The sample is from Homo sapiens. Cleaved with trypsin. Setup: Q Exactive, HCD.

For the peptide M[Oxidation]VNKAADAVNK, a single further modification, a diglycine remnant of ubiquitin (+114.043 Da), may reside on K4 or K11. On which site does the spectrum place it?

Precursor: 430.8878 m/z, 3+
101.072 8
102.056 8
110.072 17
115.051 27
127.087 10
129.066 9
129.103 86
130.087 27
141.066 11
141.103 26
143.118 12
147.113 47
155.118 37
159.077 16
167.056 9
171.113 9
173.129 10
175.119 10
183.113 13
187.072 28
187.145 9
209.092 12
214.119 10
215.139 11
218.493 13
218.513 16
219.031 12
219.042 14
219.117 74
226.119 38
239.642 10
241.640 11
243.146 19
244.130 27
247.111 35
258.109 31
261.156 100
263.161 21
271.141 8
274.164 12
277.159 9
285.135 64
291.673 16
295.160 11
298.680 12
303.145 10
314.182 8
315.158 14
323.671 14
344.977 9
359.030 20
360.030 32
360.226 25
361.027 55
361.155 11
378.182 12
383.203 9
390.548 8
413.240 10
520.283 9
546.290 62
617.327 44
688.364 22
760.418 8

A modification at K4 accounts for y1 at 147.113, y5 at 546.290 and y6 at 617.327, whereas one at K11 does not. The answer is K4, corresponding to M[Oxidation]VNK[GG]AADAVNK.

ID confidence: very high
Ions assigned: 147.113 -> y1, 261.156 -> y2, 360.226 -> y3, 546.290 -> y5, 617.327 -> y6, 688.364 -> y7, 247.111 -> b2, 361.155 -> b3, 129.103 -> y1-H2O, 130.087 -> y1-NH3, 243.146 -> y2-H2O, 244.130 -> y2-NH3, 183.113 -> b2-CH4SO, 219.117 -> a2, 258.109 -> int(AAD)